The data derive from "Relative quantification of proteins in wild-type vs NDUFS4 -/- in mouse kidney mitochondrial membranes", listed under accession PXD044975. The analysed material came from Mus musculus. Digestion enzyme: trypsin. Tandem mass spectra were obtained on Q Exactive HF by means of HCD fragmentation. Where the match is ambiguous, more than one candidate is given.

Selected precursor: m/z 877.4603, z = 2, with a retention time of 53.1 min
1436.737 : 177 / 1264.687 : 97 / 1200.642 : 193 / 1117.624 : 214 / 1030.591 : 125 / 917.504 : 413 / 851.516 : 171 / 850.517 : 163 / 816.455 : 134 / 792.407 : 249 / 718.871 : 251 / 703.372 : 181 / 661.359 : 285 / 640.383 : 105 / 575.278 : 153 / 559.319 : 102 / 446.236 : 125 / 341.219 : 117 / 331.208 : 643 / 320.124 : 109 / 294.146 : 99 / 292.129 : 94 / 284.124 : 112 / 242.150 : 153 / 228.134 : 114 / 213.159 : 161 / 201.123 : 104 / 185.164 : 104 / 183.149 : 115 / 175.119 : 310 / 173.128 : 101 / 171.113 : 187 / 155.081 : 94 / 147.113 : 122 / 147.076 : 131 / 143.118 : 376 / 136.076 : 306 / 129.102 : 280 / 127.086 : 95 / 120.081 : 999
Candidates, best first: {"GIFN[+0.9840]GFSITLKEDGVR": "confident"}
Modifications: deamidation on N4 | Formula: C79H124N20O25 | Theoretical neutral mass: 1752.9046 Da | Mass error: +0.8 ppm | Matched intensity: 67% | Bonds covered: 13 of 15 | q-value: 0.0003 | Protein: Solute carrier family 25 member 3 (Slc25a3, Q8VEM8) | Residues: 97-112 | Species: Mus musculus | Neutral mass: 1752.906 Da
Peak annotations: 175.119 (y1), 331.208 (y3), 446.236 (y4), 575.278 (y5), 703.372 (y6), 816.455 (y7), 917.504 (y8), 1030.591 (y9), 1117.624 (y10), 559.319 (y10 2+), 1264.687 (y11), 661.359 (y12 2+), 1436.737 (y13), 718.871 (y13 2+), 792.407 (y14 2+), 171.113 (b2), 143.118 (a2), 173.128 (internal SI-CO), 201.123 (internal SI), 292.129 (internal GFS), 320.124 (internal FN[+0.9840]G), 120.081 (immonium F)